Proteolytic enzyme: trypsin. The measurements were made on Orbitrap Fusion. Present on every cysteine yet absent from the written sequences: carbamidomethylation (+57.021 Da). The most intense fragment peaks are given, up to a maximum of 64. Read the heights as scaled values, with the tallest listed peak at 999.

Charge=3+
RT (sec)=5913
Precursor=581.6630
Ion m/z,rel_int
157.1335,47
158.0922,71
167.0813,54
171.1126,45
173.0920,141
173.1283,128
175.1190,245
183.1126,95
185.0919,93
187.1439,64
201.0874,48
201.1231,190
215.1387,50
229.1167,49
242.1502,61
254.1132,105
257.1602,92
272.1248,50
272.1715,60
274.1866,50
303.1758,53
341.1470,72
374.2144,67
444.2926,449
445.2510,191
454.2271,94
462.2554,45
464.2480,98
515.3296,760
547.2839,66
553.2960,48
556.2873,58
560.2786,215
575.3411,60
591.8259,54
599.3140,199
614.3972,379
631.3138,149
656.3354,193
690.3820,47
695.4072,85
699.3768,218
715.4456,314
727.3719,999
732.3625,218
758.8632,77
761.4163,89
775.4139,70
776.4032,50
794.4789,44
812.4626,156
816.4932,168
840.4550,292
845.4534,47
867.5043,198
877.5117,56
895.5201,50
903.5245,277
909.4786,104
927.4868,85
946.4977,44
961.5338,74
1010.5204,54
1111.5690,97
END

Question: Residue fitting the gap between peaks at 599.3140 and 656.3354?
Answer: Taking the difference yields 57.0214, in agreement with glycine (G), residue mass 57.0215.

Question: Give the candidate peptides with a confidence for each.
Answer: IRDVDGAISTTVAGIVR
Estimated confidence: almost certain

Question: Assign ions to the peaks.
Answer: 175.1190 is y1 | 274.1866 is y2 | 444.2926 is y4 | 515.3296 is y5 | 614.3972 is y6 | 715.4456 is y7 | 816.4932 is y8 | 903.5245 is y9 | 599.3140 is b5 | 656.3354 is b6 | 727.3719 is b7 | 840.4550 is b8 | 927.4868 is b9 | 464.2480 is b9++ | 158.0922 is y1-NH3 | 257.1602 is y2-NH3 | 909.4786 is b9-H2O | 1010.5204 is b10-H2O | 1111.5690 is b11-H2O | 556.2873 is b11-H2O++ | 699.3768 is a7 | 812.4626 is a8 | 171.1126 is int(VA) | 173.1283 is int(IS-CO) | 183.1126 is int(IS-H2O) | 201.1231 is int(IS) | 242.1502 is int(GAI) | 272.1248 is int(VDG)

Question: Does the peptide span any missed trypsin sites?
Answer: n = 1; after R2.